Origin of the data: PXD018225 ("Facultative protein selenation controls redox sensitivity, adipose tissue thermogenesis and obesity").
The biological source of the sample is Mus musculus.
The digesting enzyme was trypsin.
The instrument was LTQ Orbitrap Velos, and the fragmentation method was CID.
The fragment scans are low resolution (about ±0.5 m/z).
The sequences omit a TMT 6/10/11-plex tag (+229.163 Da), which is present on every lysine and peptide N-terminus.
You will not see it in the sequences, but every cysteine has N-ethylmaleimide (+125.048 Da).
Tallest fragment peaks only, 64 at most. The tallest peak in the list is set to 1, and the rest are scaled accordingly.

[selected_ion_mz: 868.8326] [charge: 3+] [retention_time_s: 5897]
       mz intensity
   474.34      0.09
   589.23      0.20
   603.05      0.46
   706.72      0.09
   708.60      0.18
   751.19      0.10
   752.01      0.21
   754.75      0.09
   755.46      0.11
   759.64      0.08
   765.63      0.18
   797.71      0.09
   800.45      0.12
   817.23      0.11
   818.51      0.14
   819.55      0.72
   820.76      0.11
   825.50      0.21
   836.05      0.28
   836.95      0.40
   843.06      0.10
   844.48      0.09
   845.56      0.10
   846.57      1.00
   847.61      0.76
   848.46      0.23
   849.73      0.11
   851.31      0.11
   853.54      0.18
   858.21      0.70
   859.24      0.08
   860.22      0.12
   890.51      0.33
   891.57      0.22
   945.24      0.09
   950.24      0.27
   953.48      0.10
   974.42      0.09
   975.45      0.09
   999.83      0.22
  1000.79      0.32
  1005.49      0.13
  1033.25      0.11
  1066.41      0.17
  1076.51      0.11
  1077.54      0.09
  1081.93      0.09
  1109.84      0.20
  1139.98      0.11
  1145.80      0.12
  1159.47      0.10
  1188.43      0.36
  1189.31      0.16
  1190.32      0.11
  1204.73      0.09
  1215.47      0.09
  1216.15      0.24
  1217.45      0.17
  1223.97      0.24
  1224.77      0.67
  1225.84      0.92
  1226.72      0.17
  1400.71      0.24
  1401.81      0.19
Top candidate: PFMGGQKPNLADLAVYGVLR, 99%
Calculated mass: 2603.4663 Da; Precursor error: +3.7 ppm; Share of listed intensity explained: 34%; Bond coverage: 13 of 19; Protein: Prostaglandin E synthase 2 (Ptges2, Q8BWM0); Protein's organism: Mus musculus; Order taken from the database: G4-K7, P8-N9, L13-A14, Y16-G17
Ion assignments: b2 (474.34), y5-H2O (589.23), b7^2+ (603.05), b9^2+ (708.60), b11^2+ (800.45), b12^2+ (858.21), y8 (890.51), y8 iso1 (891.57), b14^2+ (950.24), b15^2+ (999.83), y17^2+ (1000.79), y9 (1005.49), y18^2+ (1066.41), y10 (1076.51), y10 iso1 (1077.54), b17^2+ (1109.84), y19^2+ (1139.98), b18^2+ (1159.47), b7 (1204.73), b19^2+ (1216.15), y13 (1400.71), y13 iso1 (1401.81)